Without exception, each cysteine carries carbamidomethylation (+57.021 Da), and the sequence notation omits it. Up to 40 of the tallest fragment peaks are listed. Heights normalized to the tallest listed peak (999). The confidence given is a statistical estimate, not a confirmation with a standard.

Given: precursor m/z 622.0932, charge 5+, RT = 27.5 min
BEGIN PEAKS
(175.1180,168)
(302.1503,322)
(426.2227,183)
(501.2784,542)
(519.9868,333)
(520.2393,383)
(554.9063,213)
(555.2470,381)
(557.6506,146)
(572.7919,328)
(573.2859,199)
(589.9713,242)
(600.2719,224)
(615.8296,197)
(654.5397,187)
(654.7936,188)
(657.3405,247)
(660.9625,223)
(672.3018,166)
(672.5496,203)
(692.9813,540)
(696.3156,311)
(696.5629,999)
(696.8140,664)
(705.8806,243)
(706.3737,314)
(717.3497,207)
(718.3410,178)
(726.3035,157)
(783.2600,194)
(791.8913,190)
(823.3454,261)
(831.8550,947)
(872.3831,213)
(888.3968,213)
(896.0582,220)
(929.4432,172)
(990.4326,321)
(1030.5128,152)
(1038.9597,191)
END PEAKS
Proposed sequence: KKENSEVNTPGFLPNHDHSEQYEHNR
Confidence: 90%
Mods: none; Explained intensity: 37%; Cleavages seen: 9 of 25; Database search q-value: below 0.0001; Species: Mus musculus; Precursor neutral mass: 3105.430 Da; Residues the ladder does not order: K1-T9, G11-F12, P14-N15, H16-D17, H18-Q21, Y22-E23, H24-N25
Marked peaks:
175.12,y1
302.15,int(PGF)
426.22,y3
554.91,y13(3+)
600.27,y9(2+)
657.34,b12-H2O(2+)
692.98,y17(3+)
718.34,y5
726.30,y11(2+)
823.35,y13-NH3(2+)
831.86,y13(2+)
888.40,y14(2+)
990.43,y16(2+)
1030.51,b9
1038.96,y17(2+)

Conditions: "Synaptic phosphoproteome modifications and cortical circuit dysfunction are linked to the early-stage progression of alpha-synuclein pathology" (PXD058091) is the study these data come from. Source species: Mus musculus. The sample: strain: C57; material: sensorimotor cortex homogenate; treatment: alpha-synuclein preformed fibrils; time: 3 months post-injection; extract: phosphopeptide enrichment (PolyMAC). The digestion used trypsin. The spectra come from Orbitrap Fusion Lumos, and fragmentation was by HCD.